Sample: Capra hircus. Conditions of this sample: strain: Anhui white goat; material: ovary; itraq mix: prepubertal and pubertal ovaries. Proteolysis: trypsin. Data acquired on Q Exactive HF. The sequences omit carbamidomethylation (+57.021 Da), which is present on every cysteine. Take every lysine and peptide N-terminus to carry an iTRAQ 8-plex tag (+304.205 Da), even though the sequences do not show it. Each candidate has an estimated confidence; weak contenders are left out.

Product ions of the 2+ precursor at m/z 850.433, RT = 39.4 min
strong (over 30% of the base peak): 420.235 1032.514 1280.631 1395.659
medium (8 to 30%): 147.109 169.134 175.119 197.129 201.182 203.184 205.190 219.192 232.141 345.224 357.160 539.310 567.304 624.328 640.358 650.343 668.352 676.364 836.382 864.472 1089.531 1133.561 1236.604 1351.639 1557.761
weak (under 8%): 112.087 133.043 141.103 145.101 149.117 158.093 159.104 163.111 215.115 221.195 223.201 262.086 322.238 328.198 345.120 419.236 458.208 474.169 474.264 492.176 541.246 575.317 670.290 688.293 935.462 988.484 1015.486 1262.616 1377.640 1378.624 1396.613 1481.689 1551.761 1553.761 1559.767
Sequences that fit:
#1 DFTPVCTTELGR (99%)
Modifications: only the fixed ones
Elemental formula: C66[13C]7H118N19[15N]O24S
Monoisotopic mass: 1698.8554 Da
Explained intensity: 65%
Precursor neutral mass: 1698.851 Da
Peak labels: 112.09: imm R-NH3, 133.04: imm C(cam), 158.09: y1-NH3, 169.13: internal PV-CO, 175.12: y1, 197.13: internal PV, 215.12: y2-NH3, 232.14: y2, 262.09: internal CT, 328.20: y3-NH3, 345.22: y3, 357.16: internal PVC, 420.24: b1, 458.21: internal TPVC, 474.26: y4, 492.18: internal CTTE, 539.31: a2, 567.30: b2, 575.32: y5, 640.36: a3, 650.34: b3-H2O, 668.35: b3, 676.36: y6, 688.29: internal PVCTTE, 836.38: y7, 864.47: b5, 935.46: y8, 1015.49: y9-NH3, 1032.51: y9, 1133.56: y10, 1262.62: y11-H2O, 1280.63: y11